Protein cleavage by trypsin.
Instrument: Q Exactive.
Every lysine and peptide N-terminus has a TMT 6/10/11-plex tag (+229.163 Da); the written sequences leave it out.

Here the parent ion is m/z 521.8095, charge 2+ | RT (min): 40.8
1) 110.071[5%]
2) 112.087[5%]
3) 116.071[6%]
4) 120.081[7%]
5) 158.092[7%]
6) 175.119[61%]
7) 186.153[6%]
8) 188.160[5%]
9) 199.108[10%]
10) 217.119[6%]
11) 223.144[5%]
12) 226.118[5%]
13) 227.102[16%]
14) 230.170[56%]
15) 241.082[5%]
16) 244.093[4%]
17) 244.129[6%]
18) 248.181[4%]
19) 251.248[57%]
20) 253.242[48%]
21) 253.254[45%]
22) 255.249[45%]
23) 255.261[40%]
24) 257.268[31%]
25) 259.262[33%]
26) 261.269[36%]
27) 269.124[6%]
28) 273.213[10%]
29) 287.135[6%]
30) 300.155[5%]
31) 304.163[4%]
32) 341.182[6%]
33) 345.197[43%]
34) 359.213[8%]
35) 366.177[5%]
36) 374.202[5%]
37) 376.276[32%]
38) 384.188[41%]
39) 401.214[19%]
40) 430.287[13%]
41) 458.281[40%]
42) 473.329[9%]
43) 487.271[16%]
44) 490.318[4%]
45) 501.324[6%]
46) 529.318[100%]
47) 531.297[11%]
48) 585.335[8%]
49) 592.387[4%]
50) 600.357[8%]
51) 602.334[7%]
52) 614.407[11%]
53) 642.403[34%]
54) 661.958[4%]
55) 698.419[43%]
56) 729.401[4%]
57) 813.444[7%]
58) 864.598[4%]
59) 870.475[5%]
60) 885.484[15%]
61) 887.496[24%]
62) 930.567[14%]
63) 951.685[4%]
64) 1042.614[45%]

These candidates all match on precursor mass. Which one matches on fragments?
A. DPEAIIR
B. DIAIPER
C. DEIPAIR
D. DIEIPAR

Final answer: B, DIAIPER. Matching the b and y ions to the spectrum gives 3 for A, 9 for B, 3 for C and 5 for D.

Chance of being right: 0.99
Ions assigned:
112.087 imm(R-NH3)
158.092 y1-NH3
175.119 y1
230.170 cleaved tag
287.135 y2-NH3
304.163 y2
345.197 b1
384.188 y3-NH3
401.214 y3
430.287 a2
458.281 b2
501.324 a3
529.318 b3
585.335 y5
614.407 a4
642.403 b4
698.419 y6
1042.614 p